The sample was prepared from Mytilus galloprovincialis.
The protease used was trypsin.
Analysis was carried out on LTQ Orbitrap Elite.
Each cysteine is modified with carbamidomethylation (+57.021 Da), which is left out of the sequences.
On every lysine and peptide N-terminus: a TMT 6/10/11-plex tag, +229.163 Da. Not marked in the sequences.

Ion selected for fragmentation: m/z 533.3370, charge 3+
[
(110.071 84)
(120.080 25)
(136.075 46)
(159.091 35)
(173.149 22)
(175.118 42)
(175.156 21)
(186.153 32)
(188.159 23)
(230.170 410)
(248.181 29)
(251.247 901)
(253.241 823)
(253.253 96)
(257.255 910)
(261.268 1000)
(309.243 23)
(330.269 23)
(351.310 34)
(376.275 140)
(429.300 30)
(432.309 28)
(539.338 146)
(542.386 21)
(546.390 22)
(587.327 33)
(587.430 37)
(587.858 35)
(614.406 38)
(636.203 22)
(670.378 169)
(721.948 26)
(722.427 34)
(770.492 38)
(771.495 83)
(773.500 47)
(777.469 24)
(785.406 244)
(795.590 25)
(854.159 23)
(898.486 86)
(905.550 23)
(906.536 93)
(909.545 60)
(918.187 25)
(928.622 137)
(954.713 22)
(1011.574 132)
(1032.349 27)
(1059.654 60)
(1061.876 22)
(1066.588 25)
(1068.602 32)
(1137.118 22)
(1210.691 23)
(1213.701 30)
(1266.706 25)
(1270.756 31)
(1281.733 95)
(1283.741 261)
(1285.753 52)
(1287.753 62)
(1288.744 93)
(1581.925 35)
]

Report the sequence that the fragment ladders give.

Precursor neutral mass is 1596.989 Da (m/z 533.3370, charge state 3+).

From a start of water plus a proton (19.018), the y ions read from the C-terminal end:
y1 376.275: +357.257 = K(+229.16)
y2 539.338: +163.063 = Y
y3 670.378: +131.040 = M
y4 785.406: +115.028 = D
y5 898.486: +113.080 = L/I
y6 1011.574: +113.088 = L/I
Beyond the last y ion, up to the whole peptide (MH+): 586.42 = K(+229.16) with the terminal +229.16

b series read N-terminus first; origin at a proton (1.007):
b1 587.430: +586.423 = K(+229.16) with the terminal +229.16
b? 928.622: +341.192 = an open gap
b? 1059.654: +131.032 = M
Remaining mass between the last b ion and MH+ - H2O: 520.33 = maybe K(+229.16) + Y; order not shown

The peptide comes out as KLIDMYK, calculated mass 1596.988 Da. Telling L from I takes more than these masses.

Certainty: 99%
Peak identities:
imm(Y) 136.075
whole tag 230.170
y1 376.275
y2 539.338
b1 587.430
y3 670.378
y4 785.406
b3-H2O 795.590
y5 898.486
b4 928.622
y6 1011.574
b5 1059.654